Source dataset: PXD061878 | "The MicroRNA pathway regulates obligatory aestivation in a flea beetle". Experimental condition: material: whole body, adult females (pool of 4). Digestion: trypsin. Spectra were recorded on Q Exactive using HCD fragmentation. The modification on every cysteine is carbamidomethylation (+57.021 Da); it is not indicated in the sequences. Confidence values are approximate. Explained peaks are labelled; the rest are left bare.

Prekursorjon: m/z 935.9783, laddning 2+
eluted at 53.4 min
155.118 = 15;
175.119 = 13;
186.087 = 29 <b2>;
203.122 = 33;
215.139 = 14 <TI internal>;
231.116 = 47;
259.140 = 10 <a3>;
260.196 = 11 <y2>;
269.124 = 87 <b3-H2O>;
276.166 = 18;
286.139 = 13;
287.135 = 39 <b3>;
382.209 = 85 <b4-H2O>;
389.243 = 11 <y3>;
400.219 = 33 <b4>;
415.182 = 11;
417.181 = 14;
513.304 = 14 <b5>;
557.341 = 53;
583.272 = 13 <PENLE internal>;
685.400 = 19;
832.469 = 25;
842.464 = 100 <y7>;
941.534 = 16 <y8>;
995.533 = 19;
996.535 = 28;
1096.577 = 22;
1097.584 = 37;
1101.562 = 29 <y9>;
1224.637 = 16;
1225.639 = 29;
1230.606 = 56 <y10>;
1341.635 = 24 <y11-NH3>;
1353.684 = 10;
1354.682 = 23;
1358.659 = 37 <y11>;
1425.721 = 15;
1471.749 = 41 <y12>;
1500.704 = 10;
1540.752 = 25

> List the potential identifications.
NATIIQECVPENLELK
Confidence in the match: 90%
Probably mixed in: VMVDAEQTYFQPAITR (2+, m/z 934.97): 175.119 -> y1, 231.116 -> b2, 276.166 -> y2, 557.341 -> y5, 685.400 -> y6, 832.469 -> y7, 995.533 -> y8, 1096.577 -> y9, 1224.637 -> y10, 1353.684 -> y11